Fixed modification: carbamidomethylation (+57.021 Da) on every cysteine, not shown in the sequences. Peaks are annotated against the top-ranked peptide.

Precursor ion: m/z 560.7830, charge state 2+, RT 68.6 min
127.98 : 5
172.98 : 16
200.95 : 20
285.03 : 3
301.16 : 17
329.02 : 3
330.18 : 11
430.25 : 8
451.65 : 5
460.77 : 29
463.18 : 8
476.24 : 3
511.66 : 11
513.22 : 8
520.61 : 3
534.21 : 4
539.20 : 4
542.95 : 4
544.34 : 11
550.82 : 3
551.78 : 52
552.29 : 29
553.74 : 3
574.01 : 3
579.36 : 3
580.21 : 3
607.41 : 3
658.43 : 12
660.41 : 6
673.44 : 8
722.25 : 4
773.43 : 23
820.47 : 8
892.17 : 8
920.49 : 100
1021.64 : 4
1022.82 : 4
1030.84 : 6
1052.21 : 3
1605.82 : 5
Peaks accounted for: 301.16 [y3 +GPK], 430.25 [y4 +E], 658.43 [y6 +VE], 773.43 [y7 +D], 920.49 [y8 +F], 460.77 [y8^2], 1021.64 [y9 +T], 511.66 [y9^2], 200.95 [b2 +VT], 463.18 [b4 +FD], 820.47 [b7 +VEE], 330.18 [b3-18], 544.34 [b5-18], 673.44 [b6-18], 172.98 [a2], 534.21 [a5], 551.78 [p-18^2]
Candidates, best first:
* VTFDVEEGPK | high, 99%
Mods: none
Elemental formula: C50H77N11O18
Cleavages seen: 6 of 9
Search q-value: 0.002
Residues the ladder does not order: V5-E6, G8-K10

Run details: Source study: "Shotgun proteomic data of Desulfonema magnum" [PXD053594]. The sample analysed here came from Desulfonema magnum str. Montpellier. Recorded for this sample: material: cells; medium: propionate; extract: whole-cell lysate, in-solution tryptic digest (shotgun). Digested with trypsin. Spectra were acquired on Bruker Daltonics amaZon series. Fragment masses are of low resolution, good to about 0.5 m/z.